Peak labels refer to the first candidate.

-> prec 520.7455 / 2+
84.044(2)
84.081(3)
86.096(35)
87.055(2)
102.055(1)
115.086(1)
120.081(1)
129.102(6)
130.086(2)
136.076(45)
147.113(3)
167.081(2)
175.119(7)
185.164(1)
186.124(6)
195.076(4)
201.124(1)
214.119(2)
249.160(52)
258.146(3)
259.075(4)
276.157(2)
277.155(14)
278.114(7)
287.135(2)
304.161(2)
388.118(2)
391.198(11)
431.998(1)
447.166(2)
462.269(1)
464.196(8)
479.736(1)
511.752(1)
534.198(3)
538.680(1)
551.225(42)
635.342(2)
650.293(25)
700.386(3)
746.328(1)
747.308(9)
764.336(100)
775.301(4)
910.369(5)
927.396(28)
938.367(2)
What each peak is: Imm-E-H2O 84.044 | Imm-L/I 86.096 | Imm-N 87.055 | Imm-E 102.055 | Imm-Y 136.076 | y1 175.119 | int(NV-CO) 186.124 | int(NV) 214.119 | a2 249.160 | b2 277.155 | int(YN) 278.114 | y2-NH3 287.135 | y2 304.161 | b3 391.198 | y3-NH3 447.166 | y3 464.196 | y4-NH3 534.198 | y4 551.225 | y5 650.293 | y6-H2O 746.328 | y6-NH3 747.308 | y6 764.336 | y7-NH3 910.369 | y7 927.396
Peptide call: IYNVSC(cam)ER
How sure: 99%
Modified residues: carbamidomethylation on C6 | Theoretical neutral mass: 1039.4757 Da | Precursor mass error: +0.7 ppm | Share of listed intensity explained: 89% | Backbone bonds with an ion: 7 of 7 | Measured neutral mass: 1039.476 Da | Order not fixed by the main ion series: none

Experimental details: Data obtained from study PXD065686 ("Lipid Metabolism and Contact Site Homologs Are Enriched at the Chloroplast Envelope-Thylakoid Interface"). The sample was taken from Lathyrus oleraceus. The sample: material: chloroplast membrane fraction; extract: sucrose gradient membrane fraction, in-gel tryptic digest. Proteolytic enzyme: trypsin. Measurements were performed with Orbitrap Eclipse as the instrument.